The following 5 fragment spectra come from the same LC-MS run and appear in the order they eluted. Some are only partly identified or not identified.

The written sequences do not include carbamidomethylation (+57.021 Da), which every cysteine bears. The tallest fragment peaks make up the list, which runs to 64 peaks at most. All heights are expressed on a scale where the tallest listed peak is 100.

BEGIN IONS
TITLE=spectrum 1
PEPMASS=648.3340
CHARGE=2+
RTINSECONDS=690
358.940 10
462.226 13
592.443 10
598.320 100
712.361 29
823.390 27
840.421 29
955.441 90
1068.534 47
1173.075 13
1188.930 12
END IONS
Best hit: LNIDQNPGT(fo)APK
Confidence in the match: 0.35
Explained peaks:
598.320: y6
712.361: y7
823.390: y8-NH3
840.421: y8
955.441: y9
1068.534: y10

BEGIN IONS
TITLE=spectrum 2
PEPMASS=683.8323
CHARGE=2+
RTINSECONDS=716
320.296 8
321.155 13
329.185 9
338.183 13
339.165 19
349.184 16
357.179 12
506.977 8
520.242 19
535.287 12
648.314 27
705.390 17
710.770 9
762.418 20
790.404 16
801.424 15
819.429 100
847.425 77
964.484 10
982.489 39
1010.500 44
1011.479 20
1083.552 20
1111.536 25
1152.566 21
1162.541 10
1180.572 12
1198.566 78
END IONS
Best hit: unknown

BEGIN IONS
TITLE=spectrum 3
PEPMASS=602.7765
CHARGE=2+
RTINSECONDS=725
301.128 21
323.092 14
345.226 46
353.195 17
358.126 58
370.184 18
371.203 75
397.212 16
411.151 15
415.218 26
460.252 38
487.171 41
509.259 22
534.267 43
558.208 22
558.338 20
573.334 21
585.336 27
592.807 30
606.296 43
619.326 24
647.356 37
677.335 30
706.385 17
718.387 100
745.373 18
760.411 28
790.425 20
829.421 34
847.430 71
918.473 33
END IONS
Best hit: (fo)-EEAEALYHSK
Confidence in the match: 0.90
Modifications: formylation on the N-terminus; Mass error: -1.9 ppm
Explained peaks:
301.128: YH internal
353.195: y3-H2O
358.126: b3
371.203: y3
415.218: y7-H2O(2+)
487.171: b4
534.267: y4
558.208: b5
647.356: y5
718.387: y6
829.421: y7-H2O
847.430: y7
918.473: y8

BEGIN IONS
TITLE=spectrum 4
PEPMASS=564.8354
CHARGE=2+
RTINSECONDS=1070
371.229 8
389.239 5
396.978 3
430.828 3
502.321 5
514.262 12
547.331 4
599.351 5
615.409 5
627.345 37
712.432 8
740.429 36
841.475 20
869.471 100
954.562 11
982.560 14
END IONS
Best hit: RDT(fo)LLLELK
Confidence in the match: 0.40
Other possibilities: (fo)-RDTLLLELK, probability 0.40
Explained peaks (best match):
371.229: y3-H2O
389.239: y3
502.321: y4
514.262: b4
599.351: a5
615.409: y5
627.345: b5
712.432: a6
740.429: b6
841.475: a7
869.471: b7
954.562: a8
982.560: b8

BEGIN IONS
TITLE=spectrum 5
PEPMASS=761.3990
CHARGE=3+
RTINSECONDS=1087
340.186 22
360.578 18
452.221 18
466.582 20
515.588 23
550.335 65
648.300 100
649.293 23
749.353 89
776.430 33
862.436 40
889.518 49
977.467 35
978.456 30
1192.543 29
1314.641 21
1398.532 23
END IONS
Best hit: IHSVIPELLSGSADLTGSNNTR with an M+1 precursor
Confidence in the match: 0.90
Modifications: none
Explained peaks:
340.186: IPE internal
550.335: b5
648.300: y6
749.353: y7
776.430: b7
862.436: y8
889.518: b8
977.467: y9
1192.543: y12

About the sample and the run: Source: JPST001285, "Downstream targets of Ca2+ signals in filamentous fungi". Mycelial lysates of GFP-tagged strains were immunoprecipitated with GFP-trap. Co-precipitated proteins were checked by SDS-PAGE and identified by LC-MS/MS on a Q Exactive. The sample: organism: Aspergillus nidulans. Protease: trypsin. The instrument was Q Exactive, and the fragmentation method was HCD.